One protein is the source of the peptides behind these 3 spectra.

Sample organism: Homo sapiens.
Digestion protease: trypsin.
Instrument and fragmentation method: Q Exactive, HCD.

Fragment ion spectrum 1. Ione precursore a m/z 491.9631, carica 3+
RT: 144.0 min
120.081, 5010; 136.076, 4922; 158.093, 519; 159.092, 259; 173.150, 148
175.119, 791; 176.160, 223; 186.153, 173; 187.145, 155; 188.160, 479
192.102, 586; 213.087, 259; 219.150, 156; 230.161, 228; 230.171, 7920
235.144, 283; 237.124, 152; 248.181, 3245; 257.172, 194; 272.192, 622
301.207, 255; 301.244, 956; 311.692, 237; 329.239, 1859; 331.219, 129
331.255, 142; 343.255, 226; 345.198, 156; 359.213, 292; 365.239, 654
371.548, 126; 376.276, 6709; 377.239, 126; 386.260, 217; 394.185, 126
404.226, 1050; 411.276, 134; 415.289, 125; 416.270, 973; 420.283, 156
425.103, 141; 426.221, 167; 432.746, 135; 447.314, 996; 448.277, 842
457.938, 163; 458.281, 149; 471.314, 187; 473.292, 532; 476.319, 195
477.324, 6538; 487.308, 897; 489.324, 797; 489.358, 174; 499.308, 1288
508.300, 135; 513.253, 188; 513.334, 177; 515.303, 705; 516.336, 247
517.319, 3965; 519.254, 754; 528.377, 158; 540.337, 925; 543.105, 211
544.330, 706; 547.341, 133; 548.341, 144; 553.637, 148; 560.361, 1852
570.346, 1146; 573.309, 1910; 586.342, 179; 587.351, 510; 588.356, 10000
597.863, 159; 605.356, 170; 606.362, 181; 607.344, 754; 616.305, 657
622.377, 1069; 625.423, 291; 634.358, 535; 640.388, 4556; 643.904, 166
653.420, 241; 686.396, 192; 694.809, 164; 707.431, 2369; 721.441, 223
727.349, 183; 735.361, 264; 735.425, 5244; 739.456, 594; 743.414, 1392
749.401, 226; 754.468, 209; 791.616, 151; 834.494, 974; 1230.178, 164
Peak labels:
* 376.276 = y1+
* 477.324 = y2+
* 640.388 = y3+
* 739.456 = y4+
* 329.239 = b1+
* 416.270 = b2+
* 517.319 = b3+
* 588.356 = b4+
* 735.425 = b5+
* 834.494 = b6+
* 230.161 = y2-H2O++
* 622.377 = y3-H2O+
* 311.692 = y3-H2O++
* 721.441 = y4-H2O+
* 499.308 = b3-H2O+
* 570.346 = b4-H2O+
* 301.244 = a1+
* 489.324 = a3+
* 560.361 = a4+
* 707.431 = a5+
* 120.081 = imm. F
* 136.076 = imm. Y
* 230.171 = cleaved tag
Match: (+229.16)-VSTAFVYTK(+229.16) (prob. 0.99)

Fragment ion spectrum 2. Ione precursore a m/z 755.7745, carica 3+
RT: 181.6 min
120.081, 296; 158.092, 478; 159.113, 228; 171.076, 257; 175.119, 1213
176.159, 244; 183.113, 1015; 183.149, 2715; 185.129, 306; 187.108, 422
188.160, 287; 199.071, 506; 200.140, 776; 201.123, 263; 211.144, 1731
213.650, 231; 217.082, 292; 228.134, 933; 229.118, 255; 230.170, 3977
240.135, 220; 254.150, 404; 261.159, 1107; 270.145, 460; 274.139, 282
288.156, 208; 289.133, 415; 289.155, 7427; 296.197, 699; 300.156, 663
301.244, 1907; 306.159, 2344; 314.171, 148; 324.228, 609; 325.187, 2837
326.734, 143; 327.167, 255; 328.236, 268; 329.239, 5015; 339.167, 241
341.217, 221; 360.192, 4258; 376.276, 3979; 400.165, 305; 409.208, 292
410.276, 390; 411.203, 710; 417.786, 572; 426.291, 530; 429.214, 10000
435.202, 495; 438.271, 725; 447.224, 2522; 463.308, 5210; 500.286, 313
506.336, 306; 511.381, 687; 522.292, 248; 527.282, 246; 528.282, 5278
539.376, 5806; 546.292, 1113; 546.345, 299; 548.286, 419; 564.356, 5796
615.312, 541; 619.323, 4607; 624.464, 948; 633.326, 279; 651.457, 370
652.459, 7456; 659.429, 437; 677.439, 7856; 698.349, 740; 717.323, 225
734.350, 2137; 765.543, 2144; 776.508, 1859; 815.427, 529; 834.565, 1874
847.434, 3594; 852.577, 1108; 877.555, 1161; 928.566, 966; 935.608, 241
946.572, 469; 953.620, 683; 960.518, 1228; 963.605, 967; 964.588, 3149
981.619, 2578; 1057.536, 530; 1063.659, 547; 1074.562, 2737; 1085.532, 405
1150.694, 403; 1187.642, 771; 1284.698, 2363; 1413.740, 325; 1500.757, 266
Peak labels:
* 175.119 = y1+
* 306.159 = y2+
* 435.202 = y3+
* 548.286 = y4+
* 619.323 = y5+
* 734.350 = y6+
* 847.434 = y7+
* 960.518 = y8+
* 1074.562 = y9+
* 1187.642 = y10+
* 1284.698 = y11+
* 1413.740 = y12+
* 329.239 = b1+
* 426.291 = b2+
* 539.376 = b3+
* 652.459 = b4+
* 765.543 = b5+
* 852.577 = b6+
* 981.619 = b7+
* 158.092 = y1-NH3+
* 289.133 = y2-NH3+
* 717.323 = y6-NH3+
* 1057.536 = y9-NH3+
* 834.565 = b6-H2O+
* 963.605 = b7-H2O+
* 301.244 = a1+
* 511.381 = a3+
* 624.464 = a4+
* 953.620 = a7+
* 300.156 = int. IDA
* 314.171 = int. ALE
* 324.228 = int. PLL
* 325.187 = int. PIN
* 341.217 = int. INI
* 438.271 = int. PINI
* 230.170 = cleaved tag
Match: (+229.16)-VPLLLSEPINIIDALEMR (prob. 0.99)

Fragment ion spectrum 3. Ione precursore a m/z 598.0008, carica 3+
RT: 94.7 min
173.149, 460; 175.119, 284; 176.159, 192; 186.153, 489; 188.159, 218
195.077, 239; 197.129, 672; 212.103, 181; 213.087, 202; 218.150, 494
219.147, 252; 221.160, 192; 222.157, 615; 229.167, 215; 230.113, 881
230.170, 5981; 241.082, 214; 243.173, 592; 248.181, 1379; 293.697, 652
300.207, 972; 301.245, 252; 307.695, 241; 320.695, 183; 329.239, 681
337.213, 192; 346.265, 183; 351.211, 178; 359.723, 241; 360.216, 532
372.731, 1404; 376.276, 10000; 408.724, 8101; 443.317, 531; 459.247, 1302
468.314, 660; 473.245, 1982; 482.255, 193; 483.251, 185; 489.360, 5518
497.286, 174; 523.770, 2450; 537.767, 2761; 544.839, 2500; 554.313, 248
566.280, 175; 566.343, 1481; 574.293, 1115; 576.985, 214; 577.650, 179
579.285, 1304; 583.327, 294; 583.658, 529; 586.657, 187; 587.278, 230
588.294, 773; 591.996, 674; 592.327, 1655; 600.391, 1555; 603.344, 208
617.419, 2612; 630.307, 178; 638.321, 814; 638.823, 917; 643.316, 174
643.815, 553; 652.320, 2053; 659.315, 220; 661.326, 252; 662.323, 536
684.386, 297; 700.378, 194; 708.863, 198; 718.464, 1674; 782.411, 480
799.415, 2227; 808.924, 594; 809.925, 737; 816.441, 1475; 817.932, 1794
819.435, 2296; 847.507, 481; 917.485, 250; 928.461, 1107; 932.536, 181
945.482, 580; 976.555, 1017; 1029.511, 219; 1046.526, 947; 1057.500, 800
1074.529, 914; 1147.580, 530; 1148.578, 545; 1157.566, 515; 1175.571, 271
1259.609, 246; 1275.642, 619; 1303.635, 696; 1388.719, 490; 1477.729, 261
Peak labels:
* 376.276 = y1+
* 489.360 = y2+
* 617.419 = y3+
* 718.464 = y4+
* 847.507 = y5+
* 976.555 = y6+
* 329.239 = b1+
* 243.173 = b2++
* 307.695 = b3++
* 351.211 = b4++
* 816.441 = b5+
* 408.724 = b5++
* 945.482 = b6+
* 473.245 = b6++
* 1074.529 = b7+
* 537.767 = b7++
* 1175.571 = b8+
* 588.294 = b8++
* 1303.635 = b9+
* 652.320 = b9++
* 708.863 = b10++
* 600.391 = y3-NH3+
* 468.314 = b2-NH3+
* 684.386 = b4-NH3+
* 799.415 = b5-NH3+
* 928.461 = b6-NH3+
* 1057.500 = b7-NH3+
* 1157.566 = b8-H2O+
* 579.285 = b8-H2O++
* 643.316 = b9-H2O++
* 301.245 = a1+
* 917.485 = a6+
* 1046.526 = a7+
* 1147.580 = a8+
* 1275.642 = a9+
* 591.996 = precursor-H2O+++
* 592.327 = precursor-NH3+++
* 212.103 = int. TQ-H2O
* 230.113 = int. TQ
* 230.170 = cleaved tag
* 1148.578 = a8+ 13C
Match: (+229.16)-VRESDEETQIK(+229.16) (prob. 0.99)

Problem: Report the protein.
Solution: Apolipoprotein B-100 (APOB, P04114).